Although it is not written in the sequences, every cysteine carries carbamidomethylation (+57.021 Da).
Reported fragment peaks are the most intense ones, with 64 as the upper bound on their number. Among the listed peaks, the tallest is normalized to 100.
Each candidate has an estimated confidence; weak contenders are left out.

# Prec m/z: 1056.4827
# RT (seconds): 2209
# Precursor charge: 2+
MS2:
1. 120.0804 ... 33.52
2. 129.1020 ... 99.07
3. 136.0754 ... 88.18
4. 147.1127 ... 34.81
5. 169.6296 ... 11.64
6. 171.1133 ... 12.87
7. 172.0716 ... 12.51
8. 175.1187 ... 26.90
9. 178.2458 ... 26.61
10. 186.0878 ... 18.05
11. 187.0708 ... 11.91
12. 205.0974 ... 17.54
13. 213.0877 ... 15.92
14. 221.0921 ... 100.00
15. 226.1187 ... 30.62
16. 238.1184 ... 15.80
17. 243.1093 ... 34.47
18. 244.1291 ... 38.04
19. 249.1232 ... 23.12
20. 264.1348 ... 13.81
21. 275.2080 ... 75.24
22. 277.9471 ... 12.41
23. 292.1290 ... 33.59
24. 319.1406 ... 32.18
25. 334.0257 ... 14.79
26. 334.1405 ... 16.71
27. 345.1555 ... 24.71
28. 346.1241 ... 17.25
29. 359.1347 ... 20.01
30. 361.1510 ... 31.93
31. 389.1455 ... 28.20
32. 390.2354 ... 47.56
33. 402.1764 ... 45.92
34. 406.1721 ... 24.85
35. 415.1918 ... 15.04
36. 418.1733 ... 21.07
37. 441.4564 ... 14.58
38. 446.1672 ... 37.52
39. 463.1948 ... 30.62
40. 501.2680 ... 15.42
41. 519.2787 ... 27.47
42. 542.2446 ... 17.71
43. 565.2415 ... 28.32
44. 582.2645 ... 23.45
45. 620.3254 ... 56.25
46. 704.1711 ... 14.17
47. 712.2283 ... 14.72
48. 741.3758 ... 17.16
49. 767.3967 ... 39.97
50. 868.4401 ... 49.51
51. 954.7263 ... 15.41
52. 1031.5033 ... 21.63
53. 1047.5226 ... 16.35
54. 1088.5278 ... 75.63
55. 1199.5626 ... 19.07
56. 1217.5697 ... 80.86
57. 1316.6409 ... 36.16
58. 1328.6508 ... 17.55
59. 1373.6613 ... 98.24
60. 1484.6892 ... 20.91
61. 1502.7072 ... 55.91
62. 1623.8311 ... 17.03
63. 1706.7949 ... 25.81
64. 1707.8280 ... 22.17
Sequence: YGANGFEGVEGYTFTEDKK
Confidence in the match: high, 99%
Calculated monoisotopic mass: 2110.9484 Da; Precursor error: +1.2 ppm; Bond coverage: 17 of 18; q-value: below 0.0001; Protein's organism: Prevotella intermedia; Precursor neutral mass: 2110.951 Da; Order not shown by the fragments: Y1-G2
Matched peaks: y1 at 147.1127, y2 at 275.2080, y3 at 390.2354, y4 at 519.2787, y5 at 620.3254, y6 at 767.3967, y7 at 868.4401, y8 at 1031.5033, y9 at 1088.5278, y10 at 1217.5697, y11 at 1316.6409, y12 at 1373.6613, y13 at 1502.7072, y15 at 1706.7949, b2 at 221.0921, b3 at 292.1290, b4 at 406.1721, b5 at 463.1948, y1-H2O at 129.1020, y4-H2O at 501.2680, y10-H2O at 1199.5626, y13-H2O at 1484.6892, b4-NH3 at 389.1455, b5-NH3 at 446.1672, a3 at 264.1348, internal-NG at 172.0716, internal-AN at 186.0878, internal-EG at 187.0708, internal-GF at 205.0974, internal-GAN at 243.1093, internal-DK at 244.1291, internal-TF at 249.1232, internal-NGF at 319.1406, internal-GFE at 334.1405, internal-TED at 346.1241, imm F at 120.0804, imm Y at 136.0754

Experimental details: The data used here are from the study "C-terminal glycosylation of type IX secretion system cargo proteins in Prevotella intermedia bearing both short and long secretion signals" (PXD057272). The sample material stems from Prevotella intermedia ATCC 25611 = DSM 20706. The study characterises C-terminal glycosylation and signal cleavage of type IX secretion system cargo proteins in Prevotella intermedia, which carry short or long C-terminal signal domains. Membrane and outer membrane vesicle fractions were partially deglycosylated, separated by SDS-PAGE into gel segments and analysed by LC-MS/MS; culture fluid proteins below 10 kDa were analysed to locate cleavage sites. Experimental condition: strain: ATCC 25611; medium: brain-heart infusion and tryptic soy broth with hemin, vitamin K and cysteine; time: 24 h growth. Digestion: trypsin. Measurements were performed with Orbitrap Fusion Lumos as the instrument.